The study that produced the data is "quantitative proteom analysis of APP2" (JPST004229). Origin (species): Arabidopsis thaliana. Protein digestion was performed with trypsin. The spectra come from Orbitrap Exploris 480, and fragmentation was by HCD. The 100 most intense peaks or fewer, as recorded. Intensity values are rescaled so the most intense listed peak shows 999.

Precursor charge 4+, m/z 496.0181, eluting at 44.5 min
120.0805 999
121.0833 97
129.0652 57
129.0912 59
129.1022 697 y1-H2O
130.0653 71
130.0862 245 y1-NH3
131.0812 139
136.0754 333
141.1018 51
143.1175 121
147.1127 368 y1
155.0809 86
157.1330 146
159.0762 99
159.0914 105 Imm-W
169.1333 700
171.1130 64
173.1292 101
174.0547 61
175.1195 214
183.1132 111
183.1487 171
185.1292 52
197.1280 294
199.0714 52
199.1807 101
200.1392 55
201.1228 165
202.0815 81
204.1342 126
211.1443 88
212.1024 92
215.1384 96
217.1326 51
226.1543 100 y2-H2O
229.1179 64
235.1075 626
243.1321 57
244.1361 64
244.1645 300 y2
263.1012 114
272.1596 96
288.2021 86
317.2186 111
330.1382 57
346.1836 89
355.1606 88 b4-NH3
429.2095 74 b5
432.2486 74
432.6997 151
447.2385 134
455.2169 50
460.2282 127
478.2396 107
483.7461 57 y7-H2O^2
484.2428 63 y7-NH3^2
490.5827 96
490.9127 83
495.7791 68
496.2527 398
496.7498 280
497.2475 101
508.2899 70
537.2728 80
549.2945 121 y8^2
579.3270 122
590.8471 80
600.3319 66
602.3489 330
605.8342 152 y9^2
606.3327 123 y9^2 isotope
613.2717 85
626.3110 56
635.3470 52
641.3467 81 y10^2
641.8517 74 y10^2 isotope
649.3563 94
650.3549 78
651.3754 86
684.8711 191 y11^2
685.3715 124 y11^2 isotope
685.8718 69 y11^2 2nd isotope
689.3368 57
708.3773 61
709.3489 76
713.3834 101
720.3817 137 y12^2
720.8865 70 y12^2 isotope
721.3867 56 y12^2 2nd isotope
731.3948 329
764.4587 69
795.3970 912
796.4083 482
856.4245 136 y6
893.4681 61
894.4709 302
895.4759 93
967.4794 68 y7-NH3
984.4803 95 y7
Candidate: VNSAGIASALIQHEW[Dioxidation]KPK - 85%
Formula: C88H141N25O27 | Theoretical neutral mass: 1980.0429 Da | Intensity explained: 23% | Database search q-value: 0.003 | Neutral mass: 1980.043 Da | Residues the ladder does not order: V1-G5, H13-K16